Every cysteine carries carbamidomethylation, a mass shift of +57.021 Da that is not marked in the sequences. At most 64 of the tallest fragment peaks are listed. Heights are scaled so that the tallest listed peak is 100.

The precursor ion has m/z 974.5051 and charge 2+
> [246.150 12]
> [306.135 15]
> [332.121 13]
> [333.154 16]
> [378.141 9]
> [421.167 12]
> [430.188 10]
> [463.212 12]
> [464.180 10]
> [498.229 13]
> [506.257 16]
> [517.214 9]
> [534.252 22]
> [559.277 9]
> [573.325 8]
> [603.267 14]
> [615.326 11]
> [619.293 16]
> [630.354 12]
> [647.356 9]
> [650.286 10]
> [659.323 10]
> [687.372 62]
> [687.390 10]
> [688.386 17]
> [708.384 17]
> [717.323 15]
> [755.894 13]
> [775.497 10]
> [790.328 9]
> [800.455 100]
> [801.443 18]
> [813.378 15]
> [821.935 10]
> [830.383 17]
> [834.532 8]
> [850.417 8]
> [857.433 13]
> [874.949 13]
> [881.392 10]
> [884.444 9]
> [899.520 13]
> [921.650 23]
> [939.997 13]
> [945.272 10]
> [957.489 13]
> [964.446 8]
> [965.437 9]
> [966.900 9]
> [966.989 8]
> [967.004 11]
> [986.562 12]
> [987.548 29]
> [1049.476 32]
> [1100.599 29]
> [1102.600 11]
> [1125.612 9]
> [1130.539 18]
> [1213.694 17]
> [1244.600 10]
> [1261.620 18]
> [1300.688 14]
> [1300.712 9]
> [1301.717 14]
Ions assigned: 421.17 b4, 430.19 internal SDLN, 463.21 internal FSDL, 506.26 a5, 534.25 b5, 573.33 y5, 630.35 y6, 687.37 y7, 717.32 b7-H2O, 755.89 y15-NH3^2+, 800.46 y8, 821.94 y16^2+, 830.38 b8-H2O, 899.52 y9, 986.56 y10, 1049.48 b10, 1100.60 y11, 1130.54 b11-H2O, 1213.69 y12, 1244.60 b12-NH3, 1261.62 b12, 1300.71 y13, 1301.72 y13 isotope
Ranking:
1) AFSDLNSINSVLGGGILDR (prob. 0.99)
Chemical formula: C84H138N24O29; Bonds covered: 12 of 18; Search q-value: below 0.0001; Observed mass: 1946.996 Da

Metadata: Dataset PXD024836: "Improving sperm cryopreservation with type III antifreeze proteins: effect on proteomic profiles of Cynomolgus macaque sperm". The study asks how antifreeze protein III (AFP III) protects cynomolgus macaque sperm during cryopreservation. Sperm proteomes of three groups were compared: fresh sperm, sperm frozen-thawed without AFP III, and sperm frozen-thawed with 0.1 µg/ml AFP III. Experimental condition: organism: Macaca fascicularis; material: sperm. enzyme=trypsin. The peptides were measured on timsTOF Pro.